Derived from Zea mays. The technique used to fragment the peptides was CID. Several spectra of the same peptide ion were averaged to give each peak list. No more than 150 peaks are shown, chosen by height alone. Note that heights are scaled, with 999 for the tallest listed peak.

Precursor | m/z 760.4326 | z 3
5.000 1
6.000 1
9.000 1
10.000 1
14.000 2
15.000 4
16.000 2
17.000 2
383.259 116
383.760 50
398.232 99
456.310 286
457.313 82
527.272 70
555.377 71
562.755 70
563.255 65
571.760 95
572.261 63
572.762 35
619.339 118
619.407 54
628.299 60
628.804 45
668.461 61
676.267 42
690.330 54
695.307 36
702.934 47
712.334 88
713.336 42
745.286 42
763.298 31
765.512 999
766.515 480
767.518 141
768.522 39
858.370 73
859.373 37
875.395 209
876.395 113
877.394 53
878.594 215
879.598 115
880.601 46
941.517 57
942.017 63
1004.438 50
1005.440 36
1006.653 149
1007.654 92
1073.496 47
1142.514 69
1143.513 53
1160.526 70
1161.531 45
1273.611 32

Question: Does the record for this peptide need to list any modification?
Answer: Yes, report carbamidomethylation on C7.

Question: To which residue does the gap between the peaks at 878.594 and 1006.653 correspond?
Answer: The difference is 128.059, which corresponds to glutamine (Q), residue mass 128.059.

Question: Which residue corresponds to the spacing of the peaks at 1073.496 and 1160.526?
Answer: Gap: 87.030 | Match: serine (S) | Residue mass: 87.032

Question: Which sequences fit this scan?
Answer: LVANPGC(cam)YPTSIQLPLVPLVK (99%)

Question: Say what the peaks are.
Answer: 383.26 -> y7 2+; 383.76 -> y7 2+ isotope; 398.23 -> b4; 456.31 -> y4; 457.31 -> y4 isotope; 527.27 -> internal-PTSIQ; 555.38 -> y5; 619.41 -> internal-PLVPLV; 668.46 -> y6; 676.27 -> internal-PGC(cam)YPT; 695.31 -> b7-NH3; 702.93 -> y13 2+; 712.33 -> b7; 713.34 -> b7 isotope; 765.51 -> y7; 766.52 -> y7 isotope; 767.52 -> y7 2nd isotope; 768.52 -> y7 3rd isotope; 858.37 -> b8-NH3; 859.37 -> b8-NH3 isotope; 875.40 -> b8; 876.40 -> b8 isotope; 877.39 -> b8 2nd isotope; 878.59 -> y8; 879.60 -> y8 isotope; 880.60 -> y8 2nd isotope; 941.52 -> y17 2+; 942.02 -> y17 2+ isotope; 1006.65 -> y9; 1007.65 -> y9 isotope; 1073.50 -> b10; 1142.51 -> b11-H2O; 1143.51 -> b11-H2O isotope; 1160.53 -> b11; 1161.53 -> b11 isotope; 1273.61 -> b12

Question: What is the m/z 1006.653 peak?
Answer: The peak at m/z 1006.653 is the ion y9, which here means the last 9 residues (QLPLVPLVK), charge 1+.

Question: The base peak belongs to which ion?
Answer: Ion y7 is the peak at m/z 765.512: the last 7 residues (PLVPLVK), charge 1+.